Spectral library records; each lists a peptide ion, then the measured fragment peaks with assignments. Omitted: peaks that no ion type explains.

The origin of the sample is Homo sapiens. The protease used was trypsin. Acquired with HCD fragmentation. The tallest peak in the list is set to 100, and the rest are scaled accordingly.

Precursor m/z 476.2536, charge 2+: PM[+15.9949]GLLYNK
129.103  100 y(1)-H2O
130.087  37 y(1)-NH3
136.076  61 imm(Y)
147.113  43 y(1)
181.097  24 b(2)-CH4SO
245.095  34 b(2)
261.157  28 y(2)
302.120  21 b(3)
387.207  21 a(4)
415.204  23 b(4)
424.218  18 y(3)
444.253  24 parent-CH4SO(2+)
500.291  19 a(5)
528.285  24 b(5)
691.345  18 b(6)
707.406  37 y(6)
854.448  30 y(7)
Certainty: near certain

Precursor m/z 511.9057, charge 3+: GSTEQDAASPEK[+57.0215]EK
101.071  13 imm(Q)
102.055  22 imm(E)
117.066  22 a(2)
129.102  35 y(1)-H2O
130.086  15 y(1)-NH3
145.061  21 b(2)
147.113  43 y(1)
159.076  10 int(AS)
185.092  17 int(SP)
187.072  8 int(DA)
203.103  16 int(TE-CO)
213.087  16 int(TE-H2O)
228.098  17 b(3)-H2O
231.098  15 int(TE)
240.099  6 int(EQ-H2O)
258.110  6 int(EQ)
258.147  8 y(2)-H2O
276.156  9 y(2)
344.187  65 y(5)(2+)
387.704  23 y(6)(2+)
461.270  17 y(3)
516.257  8 y(9)(2+)
571.279  15 y(10)-H2O(2+)
571.775  19 y(10)-NH3(2+)
580.283  9 y(10)(2+)
590.314  15 y(4)
635.799  9 y(11)-H2O(2+)
687.367  100 y(5)
774.398  46 y(6)
845.435  24 y(7)
916.474  13 y(8)
1031.509  15 y(9)
Certainty: very likely